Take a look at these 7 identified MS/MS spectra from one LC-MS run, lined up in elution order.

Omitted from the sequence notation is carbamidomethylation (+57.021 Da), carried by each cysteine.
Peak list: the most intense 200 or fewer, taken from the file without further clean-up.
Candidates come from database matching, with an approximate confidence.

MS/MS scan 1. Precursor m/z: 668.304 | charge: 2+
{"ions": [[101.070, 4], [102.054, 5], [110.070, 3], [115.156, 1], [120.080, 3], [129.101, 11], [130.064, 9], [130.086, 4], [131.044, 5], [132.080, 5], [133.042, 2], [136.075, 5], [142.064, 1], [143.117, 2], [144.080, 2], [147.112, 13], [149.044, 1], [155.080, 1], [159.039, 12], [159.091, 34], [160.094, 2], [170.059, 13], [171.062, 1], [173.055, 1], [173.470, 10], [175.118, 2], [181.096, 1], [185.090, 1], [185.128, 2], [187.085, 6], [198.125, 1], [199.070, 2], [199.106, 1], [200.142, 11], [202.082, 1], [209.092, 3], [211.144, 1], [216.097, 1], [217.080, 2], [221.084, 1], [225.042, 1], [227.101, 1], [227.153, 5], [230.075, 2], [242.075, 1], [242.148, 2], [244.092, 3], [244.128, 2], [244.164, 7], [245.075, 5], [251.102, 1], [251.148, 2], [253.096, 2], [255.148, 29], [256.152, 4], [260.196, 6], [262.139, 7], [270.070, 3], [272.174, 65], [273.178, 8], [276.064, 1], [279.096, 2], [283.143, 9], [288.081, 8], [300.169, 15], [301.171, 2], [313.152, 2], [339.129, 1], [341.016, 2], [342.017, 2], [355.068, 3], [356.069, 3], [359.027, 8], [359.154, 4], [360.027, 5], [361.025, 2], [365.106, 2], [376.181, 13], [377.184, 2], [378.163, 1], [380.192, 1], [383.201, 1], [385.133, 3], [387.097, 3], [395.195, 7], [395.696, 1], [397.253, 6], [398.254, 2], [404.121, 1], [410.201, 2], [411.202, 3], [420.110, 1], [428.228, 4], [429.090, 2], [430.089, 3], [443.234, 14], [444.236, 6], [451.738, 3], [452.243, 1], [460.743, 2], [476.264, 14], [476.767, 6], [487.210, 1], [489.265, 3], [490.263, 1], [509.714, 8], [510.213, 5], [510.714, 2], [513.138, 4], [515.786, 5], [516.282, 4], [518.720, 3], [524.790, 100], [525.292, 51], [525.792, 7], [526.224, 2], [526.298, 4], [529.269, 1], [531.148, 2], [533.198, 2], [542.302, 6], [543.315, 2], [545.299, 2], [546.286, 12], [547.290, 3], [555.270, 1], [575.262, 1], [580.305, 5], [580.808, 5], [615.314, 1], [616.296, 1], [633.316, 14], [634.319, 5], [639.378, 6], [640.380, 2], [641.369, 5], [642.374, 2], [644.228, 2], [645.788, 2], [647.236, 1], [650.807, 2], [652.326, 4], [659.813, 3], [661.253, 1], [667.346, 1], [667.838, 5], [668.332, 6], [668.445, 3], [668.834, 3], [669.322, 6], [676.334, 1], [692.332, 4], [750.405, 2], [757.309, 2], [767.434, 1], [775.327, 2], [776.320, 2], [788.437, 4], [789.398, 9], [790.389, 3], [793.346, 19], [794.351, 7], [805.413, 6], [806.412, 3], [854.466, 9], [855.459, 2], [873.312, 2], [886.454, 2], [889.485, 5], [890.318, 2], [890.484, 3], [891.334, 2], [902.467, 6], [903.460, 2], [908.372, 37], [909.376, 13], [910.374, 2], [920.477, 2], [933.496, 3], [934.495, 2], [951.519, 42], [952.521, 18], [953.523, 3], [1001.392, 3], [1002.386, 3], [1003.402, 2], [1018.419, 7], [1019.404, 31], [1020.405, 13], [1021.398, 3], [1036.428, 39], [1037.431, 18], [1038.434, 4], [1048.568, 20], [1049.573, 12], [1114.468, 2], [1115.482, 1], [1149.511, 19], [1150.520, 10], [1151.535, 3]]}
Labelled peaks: 147.112 -> y(1), 262.139 -> y(2), 376.181 -> y(3), 489.265 -> y(4), 546.286 -> y(5), 633.316 -> y(6), 793.346 -> y(7), 908.372 -> y(8), 1036.428 -> y(9), 518.720 -> y(9)^2, 1149.511 -> y(10), 575.262 -> y(10)^2, 300.169 -> b(2), 428.228 -> b(3), 129.101 -> y(1)-H2O, 130.086 -> y(1)-NH3, 244.128 -> y(2)-H2O, 359.154 -> y(3)-NH3, 615.314 -> y(6)-H2O, 616.296 -> y(6)-NH3, 775.327 -> y(7)-H2O, 776.320 -> y(7)-NH3, 1018.419 -> y(9)-H2O, 1019.404 -> y(9)-NH3, 509.714 -> y(9)-H2O^2, 411.202 -> b(3)-NH3, 526.224 -> b(4)-NH3, 272.174 -> a(2), 404.121 -> QDC internal, 101.070 -> Imm-Q, 133.042 -> Imm-C(cam), 159.091 -> Imm-W, 160.094 -> Imm-W isotope, 273.178 -> a(2) isotope, 301.171 -> b(2) isotope, 377.184 -> y(3) isotope, 510.213 -> y(9)-H2O^2 isotope, 510.714 -> y(9)-H2O^2 2nd isotope, 547.290 -> y(5) isotope, 634.319 -> y(6) isotope, 794.351 -> y(7) isotope, 909.376 -> y(8) isotope, 910.374 -> y(8) 2nd isotope, 1020.405 -> y(9)-NH3 isotope, 1037.431 -> y(9) isotope, 1038.434 -> y(9) 2nd isotope, 1150.520 -> y(10) isotope
Candidates, best first:
- WLQDCSGLNDK (prob. 0.99)
Matched intensity: 38%; Organism: Labeo rohita

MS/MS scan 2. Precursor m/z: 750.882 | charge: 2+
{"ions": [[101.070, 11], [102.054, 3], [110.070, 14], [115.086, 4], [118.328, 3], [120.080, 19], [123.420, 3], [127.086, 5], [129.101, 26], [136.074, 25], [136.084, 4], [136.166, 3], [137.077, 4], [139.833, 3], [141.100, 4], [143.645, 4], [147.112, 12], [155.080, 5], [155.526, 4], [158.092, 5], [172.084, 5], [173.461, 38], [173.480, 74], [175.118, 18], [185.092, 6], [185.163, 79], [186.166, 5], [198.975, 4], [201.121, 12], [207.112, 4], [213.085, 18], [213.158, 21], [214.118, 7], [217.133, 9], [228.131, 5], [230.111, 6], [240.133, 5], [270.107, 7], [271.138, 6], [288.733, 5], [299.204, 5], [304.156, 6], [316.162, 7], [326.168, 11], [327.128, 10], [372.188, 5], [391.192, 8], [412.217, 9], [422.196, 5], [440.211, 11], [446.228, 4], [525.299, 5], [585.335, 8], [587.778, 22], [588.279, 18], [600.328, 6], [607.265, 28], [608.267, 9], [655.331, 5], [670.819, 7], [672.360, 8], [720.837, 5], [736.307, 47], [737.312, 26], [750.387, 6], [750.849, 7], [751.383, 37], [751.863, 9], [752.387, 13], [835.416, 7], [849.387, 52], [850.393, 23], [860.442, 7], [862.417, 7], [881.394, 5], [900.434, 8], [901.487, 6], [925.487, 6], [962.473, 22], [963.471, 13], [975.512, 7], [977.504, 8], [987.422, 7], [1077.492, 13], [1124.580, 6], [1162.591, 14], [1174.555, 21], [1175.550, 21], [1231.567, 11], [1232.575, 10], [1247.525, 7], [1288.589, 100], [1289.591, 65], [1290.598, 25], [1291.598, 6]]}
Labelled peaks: 175.118 -> y(1), 304.156 -> y(2), 391.192 -> y(3), 607.265 -> y(5), 736.307 -> y(6), 849.387 -> y(7), 962.473 -> y(8), 1077.492 -> y(9), 1174.555 -> y(10), 587.778 -> y(10)^2, 1231.567 -> y(11), 1288.589 -> y(12), 213.158 -> b(2), 158.092 -> y(1)-NH3, 185.163 -> a(2), 127.086 -> GP-CO internal, 155.080 -> GP internal, 185.092 -> PD-CO internal, 213.085 -> PD internal, 214.118 -> VGG internal, 270.107 -> GPD internal, 326.168 -> PDL internal, 327.128 -> GGPD internal, 102.054 -> Imm-E, 186.166 -> a(2) isotope, 588.279 -> y(10)^2 isotope, 608.267 -> y(5) isotope, 737.312 -> y(6) isotope, 850.393 -> y(7) isotope, 963.471 -> y(8) isotope, 1175.550 -> y(10) isotope, 1232.575 -> y(11) isotope, 1289.591 -> y(12) isotope, 1290.598 -> y(12) 2nd isotope, 1291.598 -> y(12) 3rd isotope
Candidates, best first:
- IVGGPDLLESESER (prob. 0.99)
Matched intensity: 57%; Organism: Labeo rohita

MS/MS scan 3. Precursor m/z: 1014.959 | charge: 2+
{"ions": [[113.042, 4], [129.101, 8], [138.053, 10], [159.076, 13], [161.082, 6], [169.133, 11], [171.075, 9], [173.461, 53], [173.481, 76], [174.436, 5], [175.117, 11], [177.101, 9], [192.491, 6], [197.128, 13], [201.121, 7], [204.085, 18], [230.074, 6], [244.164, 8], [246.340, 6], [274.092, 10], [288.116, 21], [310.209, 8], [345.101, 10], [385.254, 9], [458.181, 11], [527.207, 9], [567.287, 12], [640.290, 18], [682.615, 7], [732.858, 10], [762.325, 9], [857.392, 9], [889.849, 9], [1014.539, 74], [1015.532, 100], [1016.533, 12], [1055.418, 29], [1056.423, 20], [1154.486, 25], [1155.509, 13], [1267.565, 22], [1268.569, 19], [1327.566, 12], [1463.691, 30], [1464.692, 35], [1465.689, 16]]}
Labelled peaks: 175.117 -> y(1), 567.287 -> y(4), 1055.418 -> y(8), 1154.486 -> y(9), 1267.565 -> y(10), 1463.691 -> y(12), 159.076 -> b(2), 288.116 -> b(3), 762.325 -> b(7), 857.392 -> b(8)-H2O, 310.209 -> PVL internal, 1056.423 -> y(8) isotope, 1268.569 -> y(10) isotope, 1464.692 -> y(12) isotope, 1465.689 -> y(12) 2nd isotope
Candidates, best first:
- TGEYDPVLVEDEDTQYR (prob. 0.99)
Matched intensity: 33%

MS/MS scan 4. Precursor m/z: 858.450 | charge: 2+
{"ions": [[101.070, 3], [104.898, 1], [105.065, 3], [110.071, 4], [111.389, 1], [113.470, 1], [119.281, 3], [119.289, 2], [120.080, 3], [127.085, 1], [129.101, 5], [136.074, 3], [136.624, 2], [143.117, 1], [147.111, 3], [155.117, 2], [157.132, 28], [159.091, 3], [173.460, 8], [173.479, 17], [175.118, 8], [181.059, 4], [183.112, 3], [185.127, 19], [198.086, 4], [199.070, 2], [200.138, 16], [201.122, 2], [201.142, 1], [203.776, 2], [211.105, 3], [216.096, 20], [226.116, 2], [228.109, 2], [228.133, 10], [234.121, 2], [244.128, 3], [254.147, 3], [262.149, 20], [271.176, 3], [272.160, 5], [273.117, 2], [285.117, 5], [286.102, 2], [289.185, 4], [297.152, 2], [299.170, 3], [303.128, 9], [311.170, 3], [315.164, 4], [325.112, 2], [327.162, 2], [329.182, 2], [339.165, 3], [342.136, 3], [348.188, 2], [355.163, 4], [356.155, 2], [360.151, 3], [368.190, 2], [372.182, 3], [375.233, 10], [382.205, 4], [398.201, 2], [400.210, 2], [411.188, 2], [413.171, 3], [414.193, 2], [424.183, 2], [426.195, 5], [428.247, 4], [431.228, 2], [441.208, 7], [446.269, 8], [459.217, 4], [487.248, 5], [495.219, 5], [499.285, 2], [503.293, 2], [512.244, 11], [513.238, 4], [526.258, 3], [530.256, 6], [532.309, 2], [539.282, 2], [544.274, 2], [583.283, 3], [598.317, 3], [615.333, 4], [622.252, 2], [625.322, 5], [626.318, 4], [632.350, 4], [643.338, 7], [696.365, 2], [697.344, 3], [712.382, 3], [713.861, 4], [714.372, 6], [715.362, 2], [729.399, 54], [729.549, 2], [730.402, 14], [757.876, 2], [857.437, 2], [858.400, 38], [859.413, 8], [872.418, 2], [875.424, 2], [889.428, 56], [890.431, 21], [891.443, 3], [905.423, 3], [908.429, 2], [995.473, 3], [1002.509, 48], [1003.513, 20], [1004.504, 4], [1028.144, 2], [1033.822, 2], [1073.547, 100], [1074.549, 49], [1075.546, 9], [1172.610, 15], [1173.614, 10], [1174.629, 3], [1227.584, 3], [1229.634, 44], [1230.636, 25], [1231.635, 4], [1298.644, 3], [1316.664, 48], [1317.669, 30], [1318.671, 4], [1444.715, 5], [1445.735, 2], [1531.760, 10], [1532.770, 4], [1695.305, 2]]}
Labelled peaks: 175.118 -> y(1), 262.149 -> y(2), 375.233 -> y(3), 446.269 -> y(4), 632.350 -> y(5), 729.399 -> y(6), 889.428 -> y(7), 1002.509 -> y(8), 1073.547 -> y(9), 1172.610 -> y(10), 1229.634 -> y(11), 1316.664 -> y(12), 1444.715 -> y(13), 1531.760 -> y(14), 185.127 -> b(2), 272.160 -> b(3), 487.248 -> b(5), 544.274 -> b(6), 643.338 -> b(7), 714.372 -> b(8), 1298.644 -> y(12)-H2O, 713.861 -> y(13)-H2O^2, 757.876 -> y(14)-NH3^2, 254.147 -> b(3)-H2O, 382.205 -> b(4)-H2O, 526.258 -> b(6)-H2O, 625.322 -> b(7)-H2O, 696.365 -> b(8)-H2O, 697.344 -> b(8)-NH3, 157.132 -> a(2), 183.112 -> IS-H2O internal, 198.086 -> SQ-H2O internal, 201.122 -> IS internal, 216.096 -> SQ internal, 226.116 -> SGV-H2O internal, 228.133 -> GVA internal, 244.128 -> SGV internal, 273.117 -> QSG internal, 285.117 -> SQS-H2O internal, 303.128 -> SQS internal, 311.170 -> ISQ-H2O internal, 315.164 -> SGVA internal, 329.182 -> ISQ internal, 360.151 -> SQSG internal, 101.070 -> Imm-Q, 159.091 -> Imm-W, 730.402 -> y(6) isotope, 890.431 -> y(7) isotope, 891.443 -> y(7) 2nd isotope, 1003.513 -> y(8) isotope, 1074.549 -> y(9) isotope, 1075.546 -> y(9) 2nd isotope, 1173.614 -> y(10) isotope, 1230.636 -> y(11) isotope, 1231.635 -> y(11) 2nd isotope, 1317.669 -> y(12) isotope, 1318.671 -> y(12) 2nd isotope, 1532.770 -> y(14) isotope
Candidates, best first:
- AISQSGVALCPWAISR (prob. 0.99)
Matched intensity: 73%; Organism: Labeo rohita

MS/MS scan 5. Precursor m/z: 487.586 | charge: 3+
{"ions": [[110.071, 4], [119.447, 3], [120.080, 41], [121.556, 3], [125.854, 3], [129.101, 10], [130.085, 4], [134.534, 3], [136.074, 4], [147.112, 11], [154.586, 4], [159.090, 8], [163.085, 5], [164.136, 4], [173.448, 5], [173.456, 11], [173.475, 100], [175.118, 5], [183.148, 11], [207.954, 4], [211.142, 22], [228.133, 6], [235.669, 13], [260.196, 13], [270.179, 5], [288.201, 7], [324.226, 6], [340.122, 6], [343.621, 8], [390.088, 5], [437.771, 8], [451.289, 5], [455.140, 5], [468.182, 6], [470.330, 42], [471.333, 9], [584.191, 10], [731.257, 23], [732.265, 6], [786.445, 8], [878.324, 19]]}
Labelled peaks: 147.112 -> y(1), 260.196 -> y(2), 470.330 -> y(4), 235.669 -> y(4)^2, 340.122 -> b(3), 584.191 -> b(5), 731.257 -> b(6), 878.324 -> b(7), 129.101 -> y(1)-H2O, 130.085 -> y(1)-NH3, 183.148 -> IP-CO internal, 211.142 -> IP internal, 324.226 -> IPL internal, 110.071 -> Imm-H, 120.080 -> Imm-F, 471.333 -> y(4) isotope, 732.265 -> b(6) isotope
Candidates, best first:
- SDHDEFFIPLIK (prob. 0.99)
Matched intensity: 53%; Organism: Labeo rohita

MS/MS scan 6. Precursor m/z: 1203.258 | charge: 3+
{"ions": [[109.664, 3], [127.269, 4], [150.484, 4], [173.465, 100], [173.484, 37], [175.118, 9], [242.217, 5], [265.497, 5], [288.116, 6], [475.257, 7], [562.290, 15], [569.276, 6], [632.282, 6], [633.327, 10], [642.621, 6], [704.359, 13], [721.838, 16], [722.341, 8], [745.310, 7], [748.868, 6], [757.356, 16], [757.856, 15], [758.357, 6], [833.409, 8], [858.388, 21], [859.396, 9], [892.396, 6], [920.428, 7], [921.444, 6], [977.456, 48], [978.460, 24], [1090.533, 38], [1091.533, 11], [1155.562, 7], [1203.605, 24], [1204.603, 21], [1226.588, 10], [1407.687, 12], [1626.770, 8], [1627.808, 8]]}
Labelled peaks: 175.118 -> y(1), 475.257 -> y(4), 562.290 -> y(5), 633.327 -> y(6), 704.359 -> y(7), 833.409 -> y(8), 920.428 -> y(9), 977.456 -> y(10), 1090.533 -> y(11), 1407.687 -> y(14), 745.310 -> b(6), 858.388 -> b(7), 1155.562 -> b(10), 1226.588 -> b(11), 721.838 -> b(13)^2, 757.356 -> b(14)^2, 1626.770 -> b(15), 569.276 -> b(10)-H2O^2, 288.116 -> ATD internal, 722.341 -> b(13)^2 isotope, 757.856 -> b(14)^2 isotope, 758.357 -> b(14)^2 2nd isotope, 859.396 -> b(7) isotope, 978.460 -> y(10) isotope, 1091.533 -> y(11) isotope
Candidates, best first:
- VYTHEDLPSLATDAIITGGMDGFILGSEAASSNVR (prob. 0.90)
Matched intensity: 58%

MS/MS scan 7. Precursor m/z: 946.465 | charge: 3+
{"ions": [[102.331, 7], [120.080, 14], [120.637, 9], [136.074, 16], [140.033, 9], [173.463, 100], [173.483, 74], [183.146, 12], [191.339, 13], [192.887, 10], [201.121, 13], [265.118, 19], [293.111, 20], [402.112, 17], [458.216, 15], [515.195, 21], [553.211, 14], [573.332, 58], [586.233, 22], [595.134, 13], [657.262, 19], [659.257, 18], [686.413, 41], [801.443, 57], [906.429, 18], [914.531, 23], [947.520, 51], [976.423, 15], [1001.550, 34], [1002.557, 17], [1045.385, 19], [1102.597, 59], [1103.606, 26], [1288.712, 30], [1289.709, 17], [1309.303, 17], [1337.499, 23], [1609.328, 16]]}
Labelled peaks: 573.332 -> y(5), 686.413 -> y(6), 801.443 -> y(7), 914.531 -> y(8), 1001.550 -> y(9), 1102.597 -> y(10), 1288.712 -> y(12), 293.111 -> b(2), 1337.499 -> b(11), 265.118 -> a(2), 201.121 -> VT internal, 136.074 -> Imm-Y, 1002.557 -> y(9) isotope, 1103.606 -> y(10) isotope, 1289.709 -> y(12) isotope
Candidates, best first:
- YEPESTEDWEALVSVTSLDLPTSLR (prob. 0.90)
Matched intensity: 46%

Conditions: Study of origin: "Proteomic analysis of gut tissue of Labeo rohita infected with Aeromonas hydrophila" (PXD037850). The sample under study is from Labeo rohita. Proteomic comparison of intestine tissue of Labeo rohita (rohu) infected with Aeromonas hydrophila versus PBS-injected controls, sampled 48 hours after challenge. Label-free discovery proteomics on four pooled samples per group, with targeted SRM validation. Protease: trypsin. Peptides were fragmented with HCD and the spectra were recorded on Orbitrap Fusion.